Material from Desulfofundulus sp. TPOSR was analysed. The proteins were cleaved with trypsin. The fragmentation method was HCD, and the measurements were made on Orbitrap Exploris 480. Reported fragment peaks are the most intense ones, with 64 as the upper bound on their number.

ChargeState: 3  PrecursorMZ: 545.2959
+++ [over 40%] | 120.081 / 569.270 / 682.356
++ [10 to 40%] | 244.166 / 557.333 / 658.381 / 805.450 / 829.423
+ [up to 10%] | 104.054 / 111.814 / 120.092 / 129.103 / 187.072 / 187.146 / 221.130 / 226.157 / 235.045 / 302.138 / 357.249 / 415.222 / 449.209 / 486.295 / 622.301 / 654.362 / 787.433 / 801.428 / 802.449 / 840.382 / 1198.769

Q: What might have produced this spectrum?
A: ARPEDIFFTAELPK
Certainty: 0.99

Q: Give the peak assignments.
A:
120.081 imm. F
569.270 b5
682.356 b6
658.381 y6
244.166 y2
829.423 b7
805.450 y7
557.333 y5
801.428 a7
129.103 y1-H2O
787.433 y7-H2O
226.157 y2-H2O
302.138 internal TAE
415.222 internal TAEL
486.295 y4
357.249 y3
654.362 a6

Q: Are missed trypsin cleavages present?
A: Missed sites: 0.

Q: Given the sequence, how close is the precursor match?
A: Against the calculated m/z of 545.2910, the error is +9.0 ppm.

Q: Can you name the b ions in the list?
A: b5, b6 and b7.